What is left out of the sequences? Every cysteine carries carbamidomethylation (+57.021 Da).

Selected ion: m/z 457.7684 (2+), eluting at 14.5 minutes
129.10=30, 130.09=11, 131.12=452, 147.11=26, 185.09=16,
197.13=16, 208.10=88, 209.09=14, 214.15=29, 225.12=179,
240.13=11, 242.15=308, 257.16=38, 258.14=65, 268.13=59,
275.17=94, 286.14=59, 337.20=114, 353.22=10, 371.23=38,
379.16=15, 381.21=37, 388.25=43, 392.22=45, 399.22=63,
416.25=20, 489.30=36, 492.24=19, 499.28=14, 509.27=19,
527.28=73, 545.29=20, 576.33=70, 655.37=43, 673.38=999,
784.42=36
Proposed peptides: {"LQPSTIQK": "near certain"}
Calculated monoisotopic mass: 913.5233 Da
Explained intensity: 78%
Cleavages seen: 6 of 7
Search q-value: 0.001
Protein match: Protein kinase domain-containing protein (CELE_F52B5.2, Q20643)
Residues the ladder does not order: L1-Q2
Ions assigned:
129.10=30 y1-H2O, 130.09=11 y1-NH3, 131.12=452 unassigned, 147.11=26 y1, 185.09=16 int(PS),
197.13=16 unassigned, 208.10=88 unassigned, 209.09=14 unassigned, 214.15=29 a2, 225.12=179 b2-NH3,
240.13=11 unassigned, 242.15=308 b2, 257.16=38 y2-H2O, 258.14=65 y2-NH3, 268.13=59 int(PST-H2O),
275.17=94 y2, 286.14=59 int(PST), 337.20=114 y6 2+, 353.22=10 unassigned, 371.23=38 y3-NH3,
379.16=15 unassigned, 381.21=37 unassigned, 388.25=43 y3, 392.22=45 y7-H2O 2+, 399.22=63 int(PSTI),
416.25=20 unassigned, 489.30=36 y4, 492.24=19 unassigned, 499.28=14 a5, 509.27=19 b5-H2O,
527.28=73 b5, 545.29=20 unassigned, 576.33=70 y5, 655.37=43 y6-H2O, 673.38=999 y6,
784.42=36 y7-NH3

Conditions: The sample derives from Caenorhabditis elegans. Proteins were subjected to digestion with trypsin. Tandem mass spectra were obtained on Orbitrap Exploris 480 by means of HCD fragmentation.